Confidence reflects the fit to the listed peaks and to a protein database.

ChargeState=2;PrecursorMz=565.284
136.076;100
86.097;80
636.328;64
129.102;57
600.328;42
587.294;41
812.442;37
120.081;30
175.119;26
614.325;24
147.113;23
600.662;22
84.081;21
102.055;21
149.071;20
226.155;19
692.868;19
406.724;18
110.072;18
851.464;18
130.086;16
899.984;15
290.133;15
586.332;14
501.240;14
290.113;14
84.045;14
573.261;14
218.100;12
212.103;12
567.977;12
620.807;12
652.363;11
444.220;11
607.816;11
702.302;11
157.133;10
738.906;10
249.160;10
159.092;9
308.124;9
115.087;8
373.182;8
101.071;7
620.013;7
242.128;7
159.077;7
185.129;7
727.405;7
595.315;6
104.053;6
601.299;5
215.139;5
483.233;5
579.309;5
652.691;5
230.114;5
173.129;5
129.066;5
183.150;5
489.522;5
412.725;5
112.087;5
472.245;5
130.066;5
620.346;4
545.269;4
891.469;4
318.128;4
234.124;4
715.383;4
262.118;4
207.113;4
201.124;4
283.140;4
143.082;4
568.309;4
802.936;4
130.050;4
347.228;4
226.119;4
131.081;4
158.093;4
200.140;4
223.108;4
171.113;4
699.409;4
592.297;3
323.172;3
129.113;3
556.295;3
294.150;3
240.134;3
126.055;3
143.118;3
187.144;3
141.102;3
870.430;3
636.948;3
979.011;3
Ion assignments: 175.119 [y1], 587.294 [y4], 294.150 [y4(2+)], 715.383 [y5], 812.442 [y6], 406.724 [y6(2+)], 472.245 [y7(2+)], 318.128 [b2], 158.093 [y1-NH3], 290.133 [a2], 84.045 [immonium E-H2O], 84.081 [immonium K-NH3], 102.055 [immonium E], 104.053 [immonium M], 112.087 [immonium R-NH3], 129.113 [immonium R], 159.092 [immonium W]
Likeliest peptide: WMPKPWER, 90%
PTMs: none; Chemical formula: C54H76N14O11S; Bond coverage: 5 of 7; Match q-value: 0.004; Protein: Protein PRRC2A (Prrc2a, Q7TSC1); Residues: 2121-2128; Taxon: Mus musculus; Observed mass: 1128.553 Da

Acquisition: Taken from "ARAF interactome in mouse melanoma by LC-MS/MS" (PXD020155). Sample from Mus musculus. The sample: strain: NRAS-mutated mouse melanoma cells; material: cultured melanoma cells; medium: HAM F-12 with 10% fetal bovine serum; extract: anti-ARAF immunoprecipitation, on-bead tryptic digest. Digestion: trypsin. MS2 spectra: HCD, acquired on Q Exactive HF-X.